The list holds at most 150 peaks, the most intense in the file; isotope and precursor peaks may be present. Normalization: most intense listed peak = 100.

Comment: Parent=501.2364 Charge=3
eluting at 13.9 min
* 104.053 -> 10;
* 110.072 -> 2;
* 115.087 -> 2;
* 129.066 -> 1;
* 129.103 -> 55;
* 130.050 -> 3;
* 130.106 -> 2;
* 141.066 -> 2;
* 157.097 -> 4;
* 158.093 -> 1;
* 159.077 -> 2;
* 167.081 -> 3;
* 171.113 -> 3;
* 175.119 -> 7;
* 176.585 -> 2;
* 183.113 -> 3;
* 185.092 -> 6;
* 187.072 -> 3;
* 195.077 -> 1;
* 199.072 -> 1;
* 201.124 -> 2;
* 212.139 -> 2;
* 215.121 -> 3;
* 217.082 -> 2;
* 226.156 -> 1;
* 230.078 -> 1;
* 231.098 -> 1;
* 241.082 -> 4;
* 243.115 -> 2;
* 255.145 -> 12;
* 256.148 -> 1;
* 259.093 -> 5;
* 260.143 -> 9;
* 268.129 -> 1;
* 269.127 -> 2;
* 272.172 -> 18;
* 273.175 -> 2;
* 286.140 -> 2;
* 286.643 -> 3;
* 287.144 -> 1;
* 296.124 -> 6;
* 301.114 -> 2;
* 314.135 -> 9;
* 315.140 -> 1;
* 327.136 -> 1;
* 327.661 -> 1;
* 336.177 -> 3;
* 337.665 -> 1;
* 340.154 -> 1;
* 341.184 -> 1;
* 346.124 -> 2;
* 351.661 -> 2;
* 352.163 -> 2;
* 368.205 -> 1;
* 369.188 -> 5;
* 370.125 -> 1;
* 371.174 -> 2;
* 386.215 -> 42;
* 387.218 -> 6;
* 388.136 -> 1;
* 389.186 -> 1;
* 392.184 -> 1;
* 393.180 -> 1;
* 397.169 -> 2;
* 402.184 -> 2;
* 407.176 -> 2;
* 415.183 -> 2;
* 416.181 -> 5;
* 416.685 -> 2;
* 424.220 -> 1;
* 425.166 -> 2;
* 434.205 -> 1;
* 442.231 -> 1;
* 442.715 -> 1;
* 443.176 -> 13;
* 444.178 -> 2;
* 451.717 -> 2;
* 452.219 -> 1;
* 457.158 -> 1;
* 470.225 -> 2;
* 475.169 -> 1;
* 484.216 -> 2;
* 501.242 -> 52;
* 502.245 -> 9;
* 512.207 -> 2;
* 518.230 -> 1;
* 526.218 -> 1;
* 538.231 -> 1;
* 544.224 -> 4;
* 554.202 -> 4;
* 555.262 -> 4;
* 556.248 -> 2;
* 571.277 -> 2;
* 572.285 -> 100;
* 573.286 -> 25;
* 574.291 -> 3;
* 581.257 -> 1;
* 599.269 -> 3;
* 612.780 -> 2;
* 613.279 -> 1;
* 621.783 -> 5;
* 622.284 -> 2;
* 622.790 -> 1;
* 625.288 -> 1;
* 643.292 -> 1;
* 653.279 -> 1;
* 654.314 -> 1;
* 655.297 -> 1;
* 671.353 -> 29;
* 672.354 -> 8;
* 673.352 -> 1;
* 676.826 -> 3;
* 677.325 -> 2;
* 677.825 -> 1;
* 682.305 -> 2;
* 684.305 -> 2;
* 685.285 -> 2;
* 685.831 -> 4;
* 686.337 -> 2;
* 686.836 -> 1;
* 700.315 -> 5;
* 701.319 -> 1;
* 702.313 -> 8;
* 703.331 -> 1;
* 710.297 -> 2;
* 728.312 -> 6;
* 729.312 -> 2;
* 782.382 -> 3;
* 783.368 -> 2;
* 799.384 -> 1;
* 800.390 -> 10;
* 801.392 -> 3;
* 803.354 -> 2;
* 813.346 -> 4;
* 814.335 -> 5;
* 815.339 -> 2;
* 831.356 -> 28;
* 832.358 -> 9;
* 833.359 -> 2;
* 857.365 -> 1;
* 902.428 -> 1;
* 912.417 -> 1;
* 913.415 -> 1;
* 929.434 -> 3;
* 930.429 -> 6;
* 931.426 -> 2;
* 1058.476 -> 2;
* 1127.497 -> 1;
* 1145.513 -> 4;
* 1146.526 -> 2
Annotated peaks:
mz,ion
175.119,y1 +R
272.172,y2 +P
386.215,y3 +N
572.285,y5 +AD
286.643,y5^2
671.353,y6 +V
336.177,y6^2
800.390,y7 +E
929.434,y8 +E
1058.476,y9 +E
1145.513,y10 +S
621.783,y11^2 +P
685.831,y12^2 +K
260.143,b2 +MK
702.313,b6
351.661,b6^2
831.356,b7 +E
416.181,b7^2
930.429,b8 +V
158.093,y1-NH3
255.145,y2-NH3
368.205,y3-H2O
369.188,y3-NH3
484.216,y4-NH3
327.661,y6-NH3^2
782.382,y7-H2O
783.368,y7-NH3
392.184,y7-NH3^2
1127.497,y10-H2O
612.780,y11-H2O^2
676.826,y12-H2O^2
243.115,b2-NH3
555.262,b5-H2O
556.248,b5-NH3
684.305,b6-H2O
685.285,b6-NH3
813.346,b7-H2O
814.335,b7-NH3
407.176,b7-H2O^2
912.417,b8-H2O
655.297,b12-H2O^2
803.354,a7
902.428,a8
501.242,p^3
157.097,int. PS-CO
159.077,int. AD-CO
167.081,int. PS-H2O
171.113,int. VA
185.092,int. PS
187.072,int. AD
199.072,int. SE-H2O
217.082,int. SE
226.156,int. KP
230.078,int. DN
231.098,int. EE-CO
241.082,int. EE-H2O
259.093,int. EE
286.140,int. VAD
296.124,int. PSE-H2O
301.114,int. ADN
314.135,int. PSE
327.136,int. DNP
346.124,int. SEE
370.125,int. EEE-H2O
388.136,int. EEE
415.183,int. EVAD
442.231,int. KPSE
443.176,int. PSEE
475.169,int. SEEE
104.053,Imm-M
256.148,y2-NH3 M+1
273.175,y2 M+1
287.144,y5^2 M+1
315.140,int. PSE M+1
387.218,y3 M+1
416.685,b7^2 M+1
444.178,int. PSEE M+1
573.286,y5 M+1
574.291,y5 M+2
613.279,y11-H2O^2 M+1
622.284,y11^2 M+1
622.790,y11^2 M+2
672.354,y6 M+1
673.352,y6 M+2
677.325,y12-H2O^2 M+1
677.825,y12-H2O^2 M+2
686.337,y12^2 M+1
686.836,y12^2 M+2
801.392,y7 M+1
815.339,b7-NH3 M+1
832.358,b7 M+1
833.359,b7 M+2
913.415,b8-H2O M+1
931.426,b8 M+1
1146.526,y10 M+1
Assignment: MKPSEEEVADNPR
Probability correct: 99%
Elemental formula: C61H100N18O24S | Monoisotopic mass: 1500.6879 Da | Error: -0.3 ppm | Explained intensity: 78% | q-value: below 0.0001 | Organism: Photorhabdus laumondii | Observed mass: 1500.687 Da

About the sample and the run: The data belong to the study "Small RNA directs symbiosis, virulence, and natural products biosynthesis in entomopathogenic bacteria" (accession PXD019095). The specimen is from Photorhabdus laumondii. Proteolysis was carried out with trypsin. The experiment used Q Exactive as its mass spectrometer.